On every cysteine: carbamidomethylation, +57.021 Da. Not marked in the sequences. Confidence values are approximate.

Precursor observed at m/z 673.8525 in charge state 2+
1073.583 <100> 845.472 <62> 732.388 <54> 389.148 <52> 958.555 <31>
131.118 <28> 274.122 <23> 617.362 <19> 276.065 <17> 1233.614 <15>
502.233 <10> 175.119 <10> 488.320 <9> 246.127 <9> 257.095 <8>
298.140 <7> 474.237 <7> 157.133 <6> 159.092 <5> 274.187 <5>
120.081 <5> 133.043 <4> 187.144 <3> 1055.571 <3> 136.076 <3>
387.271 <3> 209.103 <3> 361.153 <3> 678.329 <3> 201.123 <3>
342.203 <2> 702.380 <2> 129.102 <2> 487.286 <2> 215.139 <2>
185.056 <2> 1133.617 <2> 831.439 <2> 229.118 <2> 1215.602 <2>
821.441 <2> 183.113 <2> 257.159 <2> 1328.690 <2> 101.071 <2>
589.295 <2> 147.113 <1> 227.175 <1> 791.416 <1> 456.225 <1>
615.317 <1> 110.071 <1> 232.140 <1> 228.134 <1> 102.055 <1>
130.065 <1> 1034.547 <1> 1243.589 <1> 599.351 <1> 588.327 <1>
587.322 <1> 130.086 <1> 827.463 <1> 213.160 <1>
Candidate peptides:
* LCDLLDETIVR (99%)
Theoretical neutral mass: 1345.6912 Da; Error: -0.5 ppm; Cleavages seen: 10 of 10; Measured neutral mass: 1345.690 Da; Stretches of unproven order: none
Assigned peaks: 175.119 is y(1)+ +R; 274.187 is y(2)+ +V; 387.271 is y(3)+ +I; 488.320 is y(4)+ +T; 617.362 is y(5)+ +E; 732.388 is y(6)+ +D; 845.472 is y(7)+ +L; 958.555 is y(8)+ +L; 1073.583 is y(9)+ +D; 1233.614 is y(10)+ +C; 274.122 is b(2)+ +LC; 389.148 is b(3)+ +D; 502.233 is b(4)+ +L; 615.317 is b(5)+ +L; 257.159 is y(2)-NH3+; 599.351 is y(5)-H2O+; 827.463 is y(7)-H2O+; 1055.571 is y(9)-H2O+; 1215.602 is y(10)-H2O+; 246.127 is a(2)+; 361.153 is a(3)+; 474.237 is a(4)+; 587.322 is a(5)+; 187.144 is int. TI-CO; 201.123 is int. DL-CO; 213.160 is int. IV; 215.139 is int. TI; 227.175 is int. LL; 229.118 is int. DL; 276.065 is int. CD; 342.203 is int. DLL; 102.055 is immonium E; 133.043 is immonium C(cam)

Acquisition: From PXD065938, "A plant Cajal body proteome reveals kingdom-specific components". The sample was prepared from Nicotiana benthamiana. Sample conditions: material: leaf nuclear fractions and isolated Cajal bodies; extract: fluorescence-activated sorted nuclei and particles, crosslink reversed; method: label-free, Orbitrap Exploris 480, top20 HCD; pooled peak list. Cleavage enzyme: trypsin. Processing: isotope clusters collapsed and converted to charge 1; other peaks left as measured.